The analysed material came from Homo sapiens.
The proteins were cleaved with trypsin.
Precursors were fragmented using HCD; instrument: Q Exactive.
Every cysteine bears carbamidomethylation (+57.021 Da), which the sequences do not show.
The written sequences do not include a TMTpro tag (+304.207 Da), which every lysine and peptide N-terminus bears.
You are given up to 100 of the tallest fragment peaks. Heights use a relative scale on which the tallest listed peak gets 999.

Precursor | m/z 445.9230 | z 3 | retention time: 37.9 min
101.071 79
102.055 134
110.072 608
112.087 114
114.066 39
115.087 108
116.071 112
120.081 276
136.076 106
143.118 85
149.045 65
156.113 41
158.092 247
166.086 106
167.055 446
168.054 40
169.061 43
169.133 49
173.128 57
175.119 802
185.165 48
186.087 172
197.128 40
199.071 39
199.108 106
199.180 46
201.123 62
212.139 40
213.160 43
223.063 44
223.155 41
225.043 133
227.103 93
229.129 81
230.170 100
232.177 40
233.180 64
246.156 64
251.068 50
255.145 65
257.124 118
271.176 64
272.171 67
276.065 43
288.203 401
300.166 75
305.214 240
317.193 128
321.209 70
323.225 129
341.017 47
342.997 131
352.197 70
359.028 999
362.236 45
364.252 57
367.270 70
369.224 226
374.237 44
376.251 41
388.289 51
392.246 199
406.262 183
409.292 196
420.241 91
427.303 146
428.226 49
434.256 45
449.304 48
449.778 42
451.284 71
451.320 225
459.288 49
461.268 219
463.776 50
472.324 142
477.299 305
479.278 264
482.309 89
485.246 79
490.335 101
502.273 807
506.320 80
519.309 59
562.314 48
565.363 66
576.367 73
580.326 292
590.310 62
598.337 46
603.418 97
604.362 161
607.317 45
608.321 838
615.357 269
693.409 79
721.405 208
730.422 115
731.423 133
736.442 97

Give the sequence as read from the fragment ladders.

Precursor neutral mass is 1334.747 Da (m/z 445.9230, charge state 3+).

y series, read from the C-terminus, beginning at water plus a proton (19.018):
y1 175.119: +156.101 = R
y2 246.156: +71.037 = A
y3 317.193: +71.037 = A
y5 502.273: +185.080 = a gap that may be A + N, or G + Q (this step gives no order)
y6 615.357: +113.084 = L/I
From the last y ion to the intact peptide (MH+): 720.40 = a stretch of undetermined residues

b series | from N-terminus | start H+ (1.007):
b1 392.246: +391.239 = S with the terminal +304.21
b2 479.278: +87.032 = S
b3 608.321: +129.043 = E
b4 721.405: +113.084 = L/I

From these steps alone: SSELL[gap 185.080]AAR. L is written for L/I.

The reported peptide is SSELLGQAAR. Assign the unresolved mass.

185.080 Da is GQ, whose residues add up to 185.080.
Whole peptide: calculated 1334.748 Da, measured 1334.747.

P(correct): 0.99
Interpreted peaks:
b3	608.32
y5	502.27
y1	175.12
a3	580.33
y6	615.36
b2	479.28
y1-NH3	158.09
tag ion	305.21
b2-H2O	461.27
b4	721.41
b1	392.25
E immonium	102.06
y3	317.19
int(GQA)	257.12
R-NH3 immonium	112.09
y8-H2O 2+	420.24
y2-NH3	229.13
a4	693.41
Q immonium	101.07
y5-NH3	485.25
y3-NH3	300.17
a2	451.28
y2	246.16
b3-H2O	590.31
a1	364.25
y4-NH3	428.23